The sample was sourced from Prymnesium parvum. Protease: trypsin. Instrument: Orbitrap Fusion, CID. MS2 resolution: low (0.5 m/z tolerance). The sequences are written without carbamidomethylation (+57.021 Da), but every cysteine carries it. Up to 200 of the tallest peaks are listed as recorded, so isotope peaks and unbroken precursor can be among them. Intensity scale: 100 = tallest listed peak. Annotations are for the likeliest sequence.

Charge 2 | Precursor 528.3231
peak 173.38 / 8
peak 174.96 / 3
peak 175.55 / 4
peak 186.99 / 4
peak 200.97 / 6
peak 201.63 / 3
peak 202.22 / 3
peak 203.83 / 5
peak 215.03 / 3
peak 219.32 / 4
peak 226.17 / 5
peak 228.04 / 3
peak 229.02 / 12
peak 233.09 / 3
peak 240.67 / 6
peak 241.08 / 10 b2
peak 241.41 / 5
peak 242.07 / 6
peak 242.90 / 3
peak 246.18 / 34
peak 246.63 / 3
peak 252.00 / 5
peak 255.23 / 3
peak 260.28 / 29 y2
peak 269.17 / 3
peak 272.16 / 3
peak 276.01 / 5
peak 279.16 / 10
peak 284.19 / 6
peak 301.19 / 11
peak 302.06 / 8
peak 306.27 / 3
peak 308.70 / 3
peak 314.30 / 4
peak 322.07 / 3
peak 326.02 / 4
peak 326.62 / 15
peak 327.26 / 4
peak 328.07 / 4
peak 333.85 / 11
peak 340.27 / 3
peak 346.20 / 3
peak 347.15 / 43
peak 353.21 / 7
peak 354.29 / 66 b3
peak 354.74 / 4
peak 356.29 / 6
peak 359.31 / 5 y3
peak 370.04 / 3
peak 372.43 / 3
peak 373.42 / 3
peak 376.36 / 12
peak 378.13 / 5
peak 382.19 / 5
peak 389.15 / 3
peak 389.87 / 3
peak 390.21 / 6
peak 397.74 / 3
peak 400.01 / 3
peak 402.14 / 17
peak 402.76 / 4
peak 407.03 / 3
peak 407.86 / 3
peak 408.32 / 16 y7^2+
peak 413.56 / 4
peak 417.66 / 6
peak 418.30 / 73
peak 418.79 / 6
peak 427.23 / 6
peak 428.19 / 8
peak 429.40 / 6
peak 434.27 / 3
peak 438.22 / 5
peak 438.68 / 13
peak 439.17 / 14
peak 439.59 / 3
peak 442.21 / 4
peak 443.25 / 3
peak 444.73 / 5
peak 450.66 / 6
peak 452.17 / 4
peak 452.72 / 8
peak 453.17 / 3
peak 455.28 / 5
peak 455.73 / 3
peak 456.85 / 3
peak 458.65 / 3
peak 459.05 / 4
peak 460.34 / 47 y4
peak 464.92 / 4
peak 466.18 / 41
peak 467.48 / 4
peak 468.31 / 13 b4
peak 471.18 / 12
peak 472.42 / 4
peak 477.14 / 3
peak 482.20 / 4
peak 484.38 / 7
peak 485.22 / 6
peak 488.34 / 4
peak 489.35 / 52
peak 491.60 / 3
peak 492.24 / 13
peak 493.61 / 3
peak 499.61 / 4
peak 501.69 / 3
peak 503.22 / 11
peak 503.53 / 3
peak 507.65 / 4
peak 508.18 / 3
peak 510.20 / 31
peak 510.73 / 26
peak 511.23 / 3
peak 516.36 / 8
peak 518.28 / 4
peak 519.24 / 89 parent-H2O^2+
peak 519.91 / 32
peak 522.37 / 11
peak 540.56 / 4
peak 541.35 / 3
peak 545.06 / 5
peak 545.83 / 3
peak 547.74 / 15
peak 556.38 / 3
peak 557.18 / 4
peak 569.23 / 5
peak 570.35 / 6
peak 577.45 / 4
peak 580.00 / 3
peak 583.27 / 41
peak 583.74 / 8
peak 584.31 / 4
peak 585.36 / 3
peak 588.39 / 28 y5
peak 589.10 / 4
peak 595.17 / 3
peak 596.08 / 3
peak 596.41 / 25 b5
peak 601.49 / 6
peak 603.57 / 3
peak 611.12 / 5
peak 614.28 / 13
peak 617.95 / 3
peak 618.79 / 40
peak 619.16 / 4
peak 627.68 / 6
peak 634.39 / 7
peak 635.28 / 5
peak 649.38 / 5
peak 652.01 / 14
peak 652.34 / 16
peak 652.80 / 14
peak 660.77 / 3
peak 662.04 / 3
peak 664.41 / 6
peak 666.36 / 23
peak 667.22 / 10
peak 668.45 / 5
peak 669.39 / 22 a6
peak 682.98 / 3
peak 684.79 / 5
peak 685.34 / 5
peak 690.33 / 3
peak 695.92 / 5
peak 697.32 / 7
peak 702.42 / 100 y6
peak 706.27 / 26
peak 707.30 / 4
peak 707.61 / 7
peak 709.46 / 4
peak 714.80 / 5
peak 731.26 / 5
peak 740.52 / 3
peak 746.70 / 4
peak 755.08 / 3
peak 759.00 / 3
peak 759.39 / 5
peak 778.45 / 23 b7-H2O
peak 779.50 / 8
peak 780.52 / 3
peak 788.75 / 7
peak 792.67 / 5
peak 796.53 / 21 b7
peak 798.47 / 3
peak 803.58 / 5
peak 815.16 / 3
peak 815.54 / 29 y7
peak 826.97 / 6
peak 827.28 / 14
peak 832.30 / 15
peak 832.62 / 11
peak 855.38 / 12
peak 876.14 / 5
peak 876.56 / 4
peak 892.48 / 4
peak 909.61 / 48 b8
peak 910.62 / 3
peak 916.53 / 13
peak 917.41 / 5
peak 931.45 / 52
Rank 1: [Formyl]-VLLNQTVLK
How sure: fairly high
Elemental formula: C48H86N12O14
Calculated monoisotopic mass: 1054.6386 Da
Precursor mass error: -6.6 ppm
Protein: ABC transporter domain-containing protein (AB1Y20_005877, A0AB34J0P1)
Order not shown by the fragments: V1-L2